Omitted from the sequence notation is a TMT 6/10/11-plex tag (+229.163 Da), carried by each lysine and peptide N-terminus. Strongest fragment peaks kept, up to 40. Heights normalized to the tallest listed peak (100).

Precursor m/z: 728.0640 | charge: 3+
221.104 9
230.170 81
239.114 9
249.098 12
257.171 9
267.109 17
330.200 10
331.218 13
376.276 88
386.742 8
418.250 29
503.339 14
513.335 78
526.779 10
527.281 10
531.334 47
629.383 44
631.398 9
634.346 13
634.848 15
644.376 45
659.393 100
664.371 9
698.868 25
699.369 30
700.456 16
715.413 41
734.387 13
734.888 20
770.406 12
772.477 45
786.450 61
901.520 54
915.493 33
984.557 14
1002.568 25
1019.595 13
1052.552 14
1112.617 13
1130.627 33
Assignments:
y1 376.276
y2 513.335
y2^2 257.171
y3 644.376
y4 715.413
y5 786.450
y6 915.493
y7 1052.552
y7^2 526.779
b1 331.218
b2 418.250
b3 531.334
b4 659.393
b5 772.477
b6 901.520
b7 1002.568
b8 1130.627
b9^2 634.346
b10^2 698.868
b11^2 734.387
b7-18 984.557
b8-18 1112.617
a3 503.339
a4 631.398
int HE-28 239.114
int HE-18 249.098
int HE 267.109
whole tag 230.170
y7^2 iso1 527.281
b9^2 iso1 634.848
b10^2 iso1 699.369
b11^2 iso1 734.888
Top candidate: TSIQLETQHEAAMHK
Probability correct: 0.99
Alternatives: -
Modified residues: only the fixed ones | Theoretical neutral mass: 2181.1618 Da | Precursor mass error: +3.8 ppm | Cleavages seen: 14 of 14 | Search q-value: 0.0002 | Protein: Titin (sls, Q9I7U4) | Residues: 1786-1800 | Order taken from the database: none

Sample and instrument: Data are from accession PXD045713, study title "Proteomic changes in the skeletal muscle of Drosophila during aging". This one is from Drosophila melanogaster. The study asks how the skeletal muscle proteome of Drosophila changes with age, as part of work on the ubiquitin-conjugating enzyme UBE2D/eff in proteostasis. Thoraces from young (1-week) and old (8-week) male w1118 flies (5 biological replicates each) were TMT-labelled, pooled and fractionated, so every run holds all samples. Digestion was done with trypsin. Instrument: Orbitrap Fusion; fragmentation: HCD.